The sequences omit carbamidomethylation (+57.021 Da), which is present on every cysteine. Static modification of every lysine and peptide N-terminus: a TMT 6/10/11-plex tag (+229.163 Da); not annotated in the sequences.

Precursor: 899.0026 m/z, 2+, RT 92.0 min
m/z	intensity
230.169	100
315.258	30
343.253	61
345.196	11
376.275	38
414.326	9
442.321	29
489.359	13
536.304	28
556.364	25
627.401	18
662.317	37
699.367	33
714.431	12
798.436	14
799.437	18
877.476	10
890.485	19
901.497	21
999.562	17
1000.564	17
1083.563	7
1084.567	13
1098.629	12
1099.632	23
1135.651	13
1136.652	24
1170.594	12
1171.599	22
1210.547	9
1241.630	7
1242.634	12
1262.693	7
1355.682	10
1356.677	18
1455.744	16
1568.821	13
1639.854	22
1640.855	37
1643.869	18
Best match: LVNASGEVVYCK
Confidence in the match: 99%
Theoretical neutral mass: 1795.9908 Da; Precursor mass error: -0.1 ppm; Share of listed intensity explained: 58%; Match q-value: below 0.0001; Neutral mass: 1795.991 Da; Order not shown by the fragments: G6-V8
Annotated peaks:
230.169	100	whole tag
315.258	30	a1
343.253	61	b1
345.196	11	none
376.275	38	y1
414.326	9	a2
442.321	29	b2
489.359	13	none
536.304	28	y2
556.364	25	b3
627.401	18	b4
662.317	37	none
699.367	33	y3
714.431	12	b5
798.436	14	y4
799.437	18	none
877.476	10	none
890.485	19	precursor-NH3 2+
901.497	21	none
999.562	17	b8
1000.564	17	b8 isotope
1083.563	7	y7
1084.567	13	none
1098.629	12	b9
1099.632	23	none
1135.651	13	none
1136.652	24	none
1170.594	12	y8
1171.599	22	none
1210.547	9	none
1241.630	7	y9
1242.634	12	none
1262.693	7	none
1355.682	10	y10
1356.677	18	none
1455.744	16	none
1568.821	13	none
1639.854	22	none
1640.855	37	none
1643.869	18	none

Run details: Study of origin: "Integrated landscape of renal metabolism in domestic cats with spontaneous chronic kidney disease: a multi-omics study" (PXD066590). The origin of the sample is Felis catus. Experimental condition: material: kidney cortex. Digestion of the proteins employed trypsin. The data come from Orbitrap Fusion Lumos.